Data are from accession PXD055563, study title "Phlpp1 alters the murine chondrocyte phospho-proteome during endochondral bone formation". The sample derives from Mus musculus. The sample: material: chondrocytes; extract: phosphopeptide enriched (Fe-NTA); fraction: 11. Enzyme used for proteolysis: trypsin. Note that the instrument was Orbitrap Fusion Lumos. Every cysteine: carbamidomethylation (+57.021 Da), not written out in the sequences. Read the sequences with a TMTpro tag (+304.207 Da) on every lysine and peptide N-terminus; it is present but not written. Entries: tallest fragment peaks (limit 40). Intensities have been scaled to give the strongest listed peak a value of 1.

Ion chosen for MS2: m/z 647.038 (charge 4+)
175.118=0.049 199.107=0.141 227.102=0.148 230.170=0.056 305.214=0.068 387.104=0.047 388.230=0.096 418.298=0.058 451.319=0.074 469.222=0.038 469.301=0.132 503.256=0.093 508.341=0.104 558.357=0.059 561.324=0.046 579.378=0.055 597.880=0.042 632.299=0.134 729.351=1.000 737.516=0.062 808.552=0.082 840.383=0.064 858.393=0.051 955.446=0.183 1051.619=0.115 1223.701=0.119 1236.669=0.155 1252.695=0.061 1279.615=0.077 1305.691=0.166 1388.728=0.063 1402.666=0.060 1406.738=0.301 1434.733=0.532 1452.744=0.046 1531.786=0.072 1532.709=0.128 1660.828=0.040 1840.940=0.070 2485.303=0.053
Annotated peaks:
  175.118 y1
  199.107 EP-CO internal
  227.102 EP internal
  305.214 intact tag
  388.230 y3
  469.222 y8-H2O 2+
  469.301 b3 2+
  503.256 y4
  561.324 b5-H3PO4 2+
  632.299 y5
  729.351 y6
  737.516 b1
  808.552 b2
  840.383 y7-H2O
  858.393 y7
  955.446 y8
  1236.669 b6-H3PO4
  1532.709 b8-H3PO4
Proposed sequence: KAEDS(ph)DS(ph)EPEPEDNVR (0.99)
Elemental formula: C88[13C]14H165N23[15N]4O46P2; Monoisotopic mass: 2584.1228 Da; Organism: Mus musculus; Order not shown by the fragments: D4-E8, N14-V15